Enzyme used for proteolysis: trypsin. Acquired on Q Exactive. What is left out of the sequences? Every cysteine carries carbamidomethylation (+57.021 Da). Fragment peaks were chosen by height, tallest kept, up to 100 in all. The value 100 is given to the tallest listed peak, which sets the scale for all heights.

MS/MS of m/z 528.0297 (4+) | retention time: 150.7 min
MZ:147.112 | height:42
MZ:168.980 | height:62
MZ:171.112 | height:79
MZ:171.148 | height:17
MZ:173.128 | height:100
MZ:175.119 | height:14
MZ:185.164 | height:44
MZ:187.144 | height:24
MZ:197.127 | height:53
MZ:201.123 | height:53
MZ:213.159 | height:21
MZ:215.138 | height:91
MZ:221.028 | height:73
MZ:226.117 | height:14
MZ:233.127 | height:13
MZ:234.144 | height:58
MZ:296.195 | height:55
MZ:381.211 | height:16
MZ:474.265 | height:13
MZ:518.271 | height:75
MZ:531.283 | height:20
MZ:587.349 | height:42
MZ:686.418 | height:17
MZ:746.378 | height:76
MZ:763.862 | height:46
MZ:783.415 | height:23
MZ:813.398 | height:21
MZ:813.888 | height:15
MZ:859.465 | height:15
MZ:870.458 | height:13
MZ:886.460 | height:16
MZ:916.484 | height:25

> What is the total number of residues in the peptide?
It contains 19 residues.

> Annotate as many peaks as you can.
| m/z | ion |
|---|---|
| 147.112 | y1 +K |
| 234.144 | y2 +S |
| 381.211 | y3 +F |
| 518.271 | y4 +H |
| 746.378 | y6 +LD |
| 859.465 | y7 +I |
| 916.484 | y8 +G |
| 763.862 | y13^2 |
| 813.398 | y14^2 +V |
| 171.112 | b2 +AV |
| 531.283 | b15^3 |

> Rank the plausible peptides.
AVLTVVKDDDHGILDHFSK 0.99

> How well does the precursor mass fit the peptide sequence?
Calculated m/z: 528.0298; error: -0.2 ppm.

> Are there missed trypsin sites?
Missed cleavage count: 1; located after K7.